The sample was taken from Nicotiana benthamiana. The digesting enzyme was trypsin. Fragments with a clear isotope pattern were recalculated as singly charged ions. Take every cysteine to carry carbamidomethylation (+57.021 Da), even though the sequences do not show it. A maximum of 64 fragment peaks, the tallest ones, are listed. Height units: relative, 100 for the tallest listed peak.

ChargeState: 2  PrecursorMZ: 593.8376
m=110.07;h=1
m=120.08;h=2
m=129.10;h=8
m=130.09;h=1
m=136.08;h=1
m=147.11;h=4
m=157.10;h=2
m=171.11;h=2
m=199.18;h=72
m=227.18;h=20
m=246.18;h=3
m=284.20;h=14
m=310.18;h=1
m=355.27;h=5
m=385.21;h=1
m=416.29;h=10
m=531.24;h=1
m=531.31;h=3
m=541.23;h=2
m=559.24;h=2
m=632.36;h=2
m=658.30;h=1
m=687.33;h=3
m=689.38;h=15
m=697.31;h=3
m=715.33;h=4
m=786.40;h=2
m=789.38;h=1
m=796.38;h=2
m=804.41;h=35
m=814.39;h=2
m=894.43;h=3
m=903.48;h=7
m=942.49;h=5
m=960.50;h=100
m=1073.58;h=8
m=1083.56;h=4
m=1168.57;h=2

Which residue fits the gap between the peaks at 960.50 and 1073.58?
Gap of 113.08 observed, consistent with residue mass 113.08 for leucine or isoleucine (L/I).

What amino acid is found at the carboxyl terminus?
Lysine (K).

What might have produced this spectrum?
LIGVDGTDGIVK, high

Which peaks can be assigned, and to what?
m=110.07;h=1 n/a
m=120.08;h=2 n/a
m=129.10;h=8 y1-H2O
m=130.09;h=1 y1-NH3
m=136.08;h=1 n/a
m=147.11;h=4 y1
m=157.10;h=2 int GV
m=171.11;h=2 int IG
m=199.18;h=72 a2
m=227.18;h=20 b2
m=246.18;h=3 y2
m=284.20;h=14 b3
m=310.18;h=1 n/a
m=355.27;h=5 n/a
m=385.21;h=1 int IGVD
m=416.29;h=10 y4
m=531.24;h=1 n/a
m=531.31;h=3 y5
m=541.23;h=2 n/a
m=559.24;h=2 n/a
m=632.36;h=2 y6
m=658.30;h=1 n/a
m=687.33;h=3 n/a
m=689.38;h=15 y7
m=697.31;h=3 n/a
m=715.33;h=4 n/a
m=786.40;h=2 y8-H2O
m=789.38;h=1 n/a
m=796.38;h=2 n/a
m=804.41;h=35 y8
m=814.39;h=2 n/a
m=894.43;h=3 n/a
m=903.48;h=7 y9
m=942.49;h=5 y10-H2O
m=960.50;h=100 y10
m=1073.58;h=8 y11
m=1083.56;h=4 n/a
m=1168.57;h=2 n/a

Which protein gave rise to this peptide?
Transcription elongation factor SPT5 (LOC104237435, A0A1U7XCU5, Nicotiana sylvestris), residues 1004 to 1015; number of other genes with the same peptide: 2.

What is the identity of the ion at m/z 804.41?
The identity of the m/z 804.41 peak is y8: the last 8 residues (DGTDGIVK), charge 1+.

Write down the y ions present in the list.
y1, y2, y4, y5, y6, y7, y8, y9, y10 and y11.

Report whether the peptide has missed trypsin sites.
No missed cleavages.